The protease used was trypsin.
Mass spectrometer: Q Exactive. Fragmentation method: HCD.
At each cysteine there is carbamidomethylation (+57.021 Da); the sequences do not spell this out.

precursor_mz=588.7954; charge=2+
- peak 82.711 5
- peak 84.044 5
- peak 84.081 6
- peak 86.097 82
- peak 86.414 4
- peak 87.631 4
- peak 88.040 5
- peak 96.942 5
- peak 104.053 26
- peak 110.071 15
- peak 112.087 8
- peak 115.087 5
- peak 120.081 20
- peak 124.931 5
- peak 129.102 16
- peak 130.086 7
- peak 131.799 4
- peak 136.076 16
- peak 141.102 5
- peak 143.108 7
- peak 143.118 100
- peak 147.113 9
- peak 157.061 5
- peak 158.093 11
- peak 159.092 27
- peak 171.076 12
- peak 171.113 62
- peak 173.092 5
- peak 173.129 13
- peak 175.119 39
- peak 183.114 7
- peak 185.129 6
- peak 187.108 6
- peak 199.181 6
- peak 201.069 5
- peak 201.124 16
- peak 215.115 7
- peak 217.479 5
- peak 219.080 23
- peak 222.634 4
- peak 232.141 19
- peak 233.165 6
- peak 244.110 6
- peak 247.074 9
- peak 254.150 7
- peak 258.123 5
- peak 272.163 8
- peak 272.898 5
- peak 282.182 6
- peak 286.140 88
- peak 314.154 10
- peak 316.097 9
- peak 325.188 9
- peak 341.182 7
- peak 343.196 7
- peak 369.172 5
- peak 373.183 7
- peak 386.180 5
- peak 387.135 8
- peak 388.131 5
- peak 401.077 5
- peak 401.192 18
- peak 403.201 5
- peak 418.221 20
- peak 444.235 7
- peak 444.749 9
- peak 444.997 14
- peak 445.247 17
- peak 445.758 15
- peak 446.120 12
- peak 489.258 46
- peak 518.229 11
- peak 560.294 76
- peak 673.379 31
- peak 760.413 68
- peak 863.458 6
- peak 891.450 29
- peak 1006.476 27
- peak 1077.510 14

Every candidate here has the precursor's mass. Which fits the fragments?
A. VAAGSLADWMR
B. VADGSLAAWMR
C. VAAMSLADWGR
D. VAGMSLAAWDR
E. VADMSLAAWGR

Candidate E. b and y ion matches: 4 for A, 6 for B, 7 for C, 4 for D and 12 for E.

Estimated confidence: 99%
Peak annotations:
86.097 → imm L/I
88.040 → imm D
104.053 → imm M
112.087 → imm R-NH3
143.118 → a2
158.093 → y1-NH3
159.092 → imm W
171.113 → b2
173.129 → int. SL-CO
175.119 → y1
183.114 → int. SL-H2O
185.129 → int. LA
201.069 → int. MS-H2O
201.124 → int. SL
215.115 → y2-NH3
219.080 → int. MS
232.141 → y2
244.110 → int. WG
247.074 → int. DM
258.123 → int. AW
286.140 → b3
343.196 → int. SLAA
386.180 → int. AAWG
401.192 → y3-NH3
403.201 → int. MSLA
418.221 → y3
489.258 → y4
560.294 → y5
673.379 → y6
760.413 → y7
891.450 → y8
1006.476 → y9
1077.510 → y10